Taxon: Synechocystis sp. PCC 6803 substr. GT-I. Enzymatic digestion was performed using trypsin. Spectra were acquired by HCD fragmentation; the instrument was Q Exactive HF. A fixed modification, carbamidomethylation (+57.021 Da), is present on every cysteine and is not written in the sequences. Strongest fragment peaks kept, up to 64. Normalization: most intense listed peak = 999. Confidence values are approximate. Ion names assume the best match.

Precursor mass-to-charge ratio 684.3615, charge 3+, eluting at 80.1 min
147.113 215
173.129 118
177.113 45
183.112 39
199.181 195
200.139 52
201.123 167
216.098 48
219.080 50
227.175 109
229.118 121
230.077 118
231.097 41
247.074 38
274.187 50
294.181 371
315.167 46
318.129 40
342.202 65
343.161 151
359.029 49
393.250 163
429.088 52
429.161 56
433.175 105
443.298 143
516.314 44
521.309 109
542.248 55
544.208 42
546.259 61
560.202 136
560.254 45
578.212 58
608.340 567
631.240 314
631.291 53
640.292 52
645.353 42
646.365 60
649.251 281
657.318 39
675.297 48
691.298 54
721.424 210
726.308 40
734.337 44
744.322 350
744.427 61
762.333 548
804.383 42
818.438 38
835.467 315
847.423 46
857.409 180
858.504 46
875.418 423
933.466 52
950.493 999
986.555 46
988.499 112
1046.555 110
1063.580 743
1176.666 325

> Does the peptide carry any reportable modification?
No, none.

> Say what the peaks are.
147.113 = y1 | 173.129 = a2 | 183.112 = b2-H2O | 199.181 = internal-II-CO | 201.123 = b2 | 216.098 = internal-SQ | 227.175 = internal-II | 229.118 = internal-LD | 230.077 = internal-DN | 231.097 = internal-ET | 294.181 = y2 | 315.167 = internal-NLS | 318.129 = internal-SET | 342.202 = internal-ILD | 343.161 = internal-LDN | 393.250 = y3 | 433.175 = internal-TEMA | 521.309 = y4 | 542.248 = b5-H2O | 560.254 = b5 | 608.340 = y5 | 691.298 = b6 | 721.424 = y6 | 734.337 = a7 | 744.322 = b7-H2O | 762.333 = b7 | 818.438 = y7-NH3 | 835.467 = y7 | 847.423 = a8 | 857.409 = b8-H2O | 875.418 = b8 | 933.466 = y8-NH3 | 950.493 = y8 | 988.499 = b9 | 1046.555 = y9-NH3 | 1063.580 = y9 | 1176.666 = y10

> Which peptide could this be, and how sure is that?
ISETEMAIILDNLSQVFK
Probability: 99%

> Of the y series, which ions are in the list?
y1, y2, y3, y4, y5, y6, y7, y8, y9 and y10.

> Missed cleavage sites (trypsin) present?
Zero missed sites.